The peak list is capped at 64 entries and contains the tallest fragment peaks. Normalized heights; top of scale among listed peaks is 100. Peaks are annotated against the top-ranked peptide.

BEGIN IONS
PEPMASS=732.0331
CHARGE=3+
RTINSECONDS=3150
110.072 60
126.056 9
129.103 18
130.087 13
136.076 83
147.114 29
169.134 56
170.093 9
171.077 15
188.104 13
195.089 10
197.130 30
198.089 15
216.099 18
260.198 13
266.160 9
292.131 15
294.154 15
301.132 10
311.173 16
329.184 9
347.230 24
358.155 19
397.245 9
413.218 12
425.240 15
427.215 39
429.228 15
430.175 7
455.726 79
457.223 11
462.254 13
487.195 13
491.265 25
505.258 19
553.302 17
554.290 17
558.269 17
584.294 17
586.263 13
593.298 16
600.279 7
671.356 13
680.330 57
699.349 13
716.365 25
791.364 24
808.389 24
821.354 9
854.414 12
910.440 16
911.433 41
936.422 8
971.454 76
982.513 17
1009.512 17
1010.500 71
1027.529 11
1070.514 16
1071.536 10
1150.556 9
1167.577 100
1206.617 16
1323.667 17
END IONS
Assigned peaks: 147.114 y1, 260.198 y2, 347.230 y3, 462.254 y4, 593.298 y5, 680.330 y6, 808.389 y7, 971.454 y8, 1070.514 y9, 1167.577 y10, 584.294 y10++, 1323.667 y12, 216.099 b2, 329.184 b3, 1027.529 b9, 129.103 y1-H2O, 130.087 y1-NH3, 791.364 y7-NH3, 1150.556 y10-NH3, 198.089 b2-H2O, 311.173 b3-H2O, 425.240 b4-NH3, 553.302 b5-H2O, 554.290 b5-NH3, 716.365 b6-H2O, 854.414 b7-NH3, 427.215 b7-H2O++, 910.440 b8-H2O, 911.433 b8-NH3, 455.726 b8-H2O++, 1009.512 b9-H2O, 1010.500 b9-NH3, 505.258 b9-H2O++, 1206.617 b11-NH3, 188.104 a2, 169.134 internal-VP-CO, 195.089 internal-HG, 197.130 internal-VP, 292.131 internal-YQ, 301.132 internal-YH, 358.155 internal-YHG, 430.175 internal-EYH, 457.223 internal-YHGV, 487.195 internal-EYHG, 110.072 Imm-H, 136.076 Imm-Y
First choice: QSLLEYHGVPVYQSMDSLK
Confidence in the match: 99%
Mods: none | Chemical formula: C98H152N24O31S | Monoisotopic mass: 2193.0776 Da | Matched intensity: 85% | Cleavages seen: 13 of 18 | Neutral mass: 2193.077 Da | Order not fixed by the main ion series: Q1-S2, L4-H7, G8-V9

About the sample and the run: Enzyme used for proteolysis: trypsin. Fragmentation: HCD.